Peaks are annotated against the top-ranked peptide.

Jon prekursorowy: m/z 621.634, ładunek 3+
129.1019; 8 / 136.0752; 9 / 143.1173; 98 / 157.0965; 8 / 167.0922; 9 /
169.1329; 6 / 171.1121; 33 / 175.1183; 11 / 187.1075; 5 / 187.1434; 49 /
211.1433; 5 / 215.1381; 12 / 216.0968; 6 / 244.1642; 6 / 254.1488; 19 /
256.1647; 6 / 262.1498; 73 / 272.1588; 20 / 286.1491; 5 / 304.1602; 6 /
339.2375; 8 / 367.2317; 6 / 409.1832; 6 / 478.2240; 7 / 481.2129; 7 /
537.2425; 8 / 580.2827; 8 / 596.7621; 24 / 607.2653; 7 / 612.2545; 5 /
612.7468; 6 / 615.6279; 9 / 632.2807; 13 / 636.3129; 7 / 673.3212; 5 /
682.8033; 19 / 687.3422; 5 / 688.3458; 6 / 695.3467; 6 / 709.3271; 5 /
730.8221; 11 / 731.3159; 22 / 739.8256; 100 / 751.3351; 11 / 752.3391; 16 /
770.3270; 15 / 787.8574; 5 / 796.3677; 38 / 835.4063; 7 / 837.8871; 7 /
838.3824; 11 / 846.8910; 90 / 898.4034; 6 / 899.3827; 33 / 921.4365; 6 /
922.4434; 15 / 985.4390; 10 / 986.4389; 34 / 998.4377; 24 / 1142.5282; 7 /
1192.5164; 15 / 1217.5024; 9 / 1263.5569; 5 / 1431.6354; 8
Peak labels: 175.1183: y1 | 262.1498: y2 | 478.2240: y4 | 607.2653: y5 | 770.3270: y6 | 998.4377: y8 | 1192.5164: y9 | 596.7621: y9++ | 1263.5569: y10 | 632.2807: y10++ | 682.8033: y11++ | 739.8256: y12++ | 796.3677: y13++ | 846.8910: y14++ | 171.1121: b2 | 272.1588: b3 | 730.8221: y12-H2O++ | 731.3159: y12-NH3++ | 787.8574: y13-NH3++ | 837.8871: y14-H2O++ | 838.3824: y14-NH3++ | 254.1488: b3-H2O | 367.2317: b4-H2O | 143.1173: a2 | 244.1642: a3 | 615.6279: precursor-H2O+++ | 187.1434: int. IT-CO | 215.1381: int. IT | 216.0968: int. NT | 481.2129: int. NTAH[+57.0215] | 136.0752: imm. Y
Putative IDs:
1) GITINTAH[+57.0215]VEYETDSR (prob. 90%)
Matched intensity: 72%
Backbone bonds with an ion: 12 of 15
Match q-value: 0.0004
Order taken from the database: G1-I2, V9-E10, T13-D14

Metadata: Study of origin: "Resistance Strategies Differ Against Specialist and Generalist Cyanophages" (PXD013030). Experimental condition: organism: Synechococcus; treatment: cyanophage infection. Digestion was done with trypsin. MS instrument: Q Exactive | fragmentation: HCD.